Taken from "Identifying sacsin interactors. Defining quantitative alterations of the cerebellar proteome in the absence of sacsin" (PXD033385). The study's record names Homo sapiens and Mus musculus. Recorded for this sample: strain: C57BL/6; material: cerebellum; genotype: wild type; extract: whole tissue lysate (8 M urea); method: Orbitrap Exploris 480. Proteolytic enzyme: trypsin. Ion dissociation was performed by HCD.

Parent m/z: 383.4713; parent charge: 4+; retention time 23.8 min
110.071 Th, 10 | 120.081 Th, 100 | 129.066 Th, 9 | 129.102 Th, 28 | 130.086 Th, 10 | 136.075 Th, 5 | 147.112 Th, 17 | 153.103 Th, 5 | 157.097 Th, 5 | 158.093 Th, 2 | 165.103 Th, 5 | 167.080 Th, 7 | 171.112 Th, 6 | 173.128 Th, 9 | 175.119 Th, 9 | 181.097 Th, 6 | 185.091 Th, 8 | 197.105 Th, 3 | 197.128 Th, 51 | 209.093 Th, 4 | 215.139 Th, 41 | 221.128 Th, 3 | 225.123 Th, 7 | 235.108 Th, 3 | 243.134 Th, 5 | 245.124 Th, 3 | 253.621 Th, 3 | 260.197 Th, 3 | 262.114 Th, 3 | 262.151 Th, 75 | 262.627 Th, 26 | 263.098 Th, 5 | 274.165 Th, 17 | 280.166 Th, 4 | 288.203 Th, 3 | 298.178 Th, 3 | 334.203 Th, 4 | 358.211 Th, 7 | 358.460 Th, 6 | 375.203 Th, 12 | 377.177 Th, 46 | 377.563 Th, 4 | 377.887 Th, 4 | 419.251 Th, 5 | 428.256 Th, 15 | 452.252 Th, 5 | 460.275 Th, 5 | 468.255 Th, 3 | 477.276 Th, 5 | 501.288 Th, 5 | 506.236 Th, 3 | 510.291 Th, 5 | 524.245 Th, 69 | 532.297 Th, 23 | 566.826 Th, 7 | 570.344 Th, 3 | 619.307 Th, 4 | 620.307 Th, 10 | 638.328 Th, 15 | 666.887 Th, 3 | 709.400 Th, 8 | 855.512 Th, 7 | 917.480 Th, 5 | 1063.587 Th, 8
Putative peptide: TPSLPT(-h2o)PPTREPKK
Assignment confidence: 30%
Interpreted peaks:
110.071 Th, 10 [none] | 120.081 Th, 100 [none] | 129.066 Th, 9 [none] | 129.102 Th, 28 [y1-H2O] | 130.086 Th, 10 [y1-NH3] | 136.075 Th, 5 [none] | 147.112 Th, 17 [y1] | 153.103 Th, 5 [none] | 157.097 Th, 5 [none] | 158.093 Th, 2 [none] | 165.103 Th, 5 [none] | 167.080 Th, 7 [none] | 171.112 Th, 6 [a2] | 173.128 Th, 9 [none] | 175.119 Th, 9 [none] | 181.097 Th, 6 [b2-H2O] | 185.091 Th, 8 [none] | 197.105 Th, 3 [none] | 197.128 Th, 51 [none] | 209.093 Th, 4 [none] | 215.139 Th, 41 [none] | 221.128 Th, 3 [none] | 225.123 Th, 7 [none] | 235.108 Th, 3 [none] | 243.134 Th, 5 [none] | 245.124 Th, 3 [none] | 253.621 Th, 3 [none] | 260.197 Th, 3 [none] | 262.114 Th, 3 [none] | 262.151 Th, 75 [none] | 262.627 Th, 26 [none] | 263.098 Th, 5 [none] | 274.165 Th, 17 [none] | 280.166 Th, 4 [none] | 288.203 Th, 3 [none] | 298.178 Th, 3 [none] | 334.203 Th, 4 [none] | 358.211 Th, 7 [y13^4] | 358.460 Th, 6 [y13^4 13C] | 375.203 Th, 12 [none] | 377.177 Th, 46 [none] | 377.563 Th, 4 [none] | 377.887 Th, 4 [none] | 419.251 Th, 5 [y7-H2O^2] | 428.256 Th, 15 [y7^2] | 452.252 Th, 5 [none] | 460.275 Th, 5 [none] | 468.255 Th, 3 [none] | 477.276 Th, 5 [y13^3] | 501.288 Th, 5 [none] | 506.236 Th, 3 [none] | 510.291 Th, 5 [none] | 524.245 Th, 69 [none] | 532.297 Th, 23 [none] | 566.826 Th, 7 [y10^2] | 570.344 Th, 3 [none] | 619.307 Th, 4 [none] | 620.307 Th, 10 [none] | 638.328 Th, 15 [none] | 666.887 Th, 3 [y12^2] | 709.400 Th, 8 [none] | 855.512 Th, 7 [y7] | 917.480 Th, 5 [none] | 1063.587 Th, 8 [none]